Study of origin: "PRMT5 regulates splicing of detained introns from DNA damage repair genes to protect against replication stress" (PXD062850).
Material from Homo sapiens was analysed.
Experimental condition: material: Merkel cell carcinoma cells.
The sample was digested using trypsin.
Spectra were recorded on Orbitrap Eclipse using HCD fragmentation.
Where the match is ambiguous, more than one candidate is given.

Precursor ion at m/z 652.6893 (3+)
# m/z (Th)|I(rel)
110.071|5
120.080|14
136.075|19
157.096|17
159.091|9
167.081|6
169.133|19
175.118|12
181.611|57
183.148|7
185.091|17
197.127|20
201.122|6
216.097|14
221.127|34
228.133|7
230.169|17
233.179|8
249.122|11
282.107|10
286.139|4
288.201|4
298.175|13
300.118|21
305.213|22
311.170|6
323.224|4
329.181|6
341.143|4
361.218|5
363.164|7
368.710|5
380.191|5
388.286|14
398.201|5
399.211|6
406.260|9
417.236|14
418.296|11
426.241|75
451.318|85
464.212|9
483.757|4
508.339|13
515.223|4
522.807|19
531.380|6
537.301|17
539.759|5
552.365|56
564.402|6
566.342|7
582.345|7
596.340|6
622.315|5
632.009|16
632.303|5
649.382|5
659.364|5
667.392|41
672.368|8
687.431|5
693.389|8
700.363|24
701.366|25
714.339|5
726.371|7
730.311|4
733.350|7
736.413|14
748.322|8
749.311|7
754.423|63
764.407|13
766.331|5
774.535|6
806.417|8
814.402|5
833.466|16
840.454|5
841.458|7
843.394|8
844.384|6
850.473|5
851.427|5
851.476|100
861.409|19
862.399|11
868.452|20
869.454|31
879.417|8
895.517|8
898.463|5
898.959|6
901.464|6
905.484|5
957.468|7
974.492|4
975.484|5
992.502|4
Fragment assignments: 851.476 (y5) | 451.318 (y1) | 426.241 (y5^2) | 754.423 (y4) | 552.365 (y2) | 667.392 (y3) | 221.127 (a2) | 305.213 (intact tag) | 300.118 (internal PSD) | 861.409 (b9-H2O) | 185.091 (internal PS) | 157.096 (internal PS-CO) | 833.466 (y5-H2O) | 736.413 (y4-H2O) | 120.080 (imm F) | 216.097 (internal NT) | 417.236 (y5-H2O^2) | 298.175 (internal LPS) | 249.122 (b2) | 862.399 (b9-NH3) | 282.107 (internal PSD-H2O) | 464.212 (b4) | 748.322 (b8-H2O) | 879.417 (b9) | 228.133 (internal GGL) | 749.311 (b8-NH3) | 363.164 (b3) | 329.181 (internal TGGL) | 167.081 (internal PS-H2O) | 649.382 (y3-H2O) | 766.331 (b8) | 851.427 (a9) | 368.710 (y4-H2O^2) | 974.492 (b10-H2O) | 992.502 (b10)
Putative IDs:
- TFNTSTGGLLLPSDTK(tmtpro): 99%
Chemical formula: C80[13C]7H143N19[15N]2O29 | Mass error: -3.9 ppm | Intensity explained: 54% | Bond coverage: 11 of 15 | Protein match: X-ray repair cross-complementing protein 6 (XRCC6, P12956) | Residues: 302-317 | Protein's organism: Homo sapiens | Order taken from the database: T1-F2, S5-G8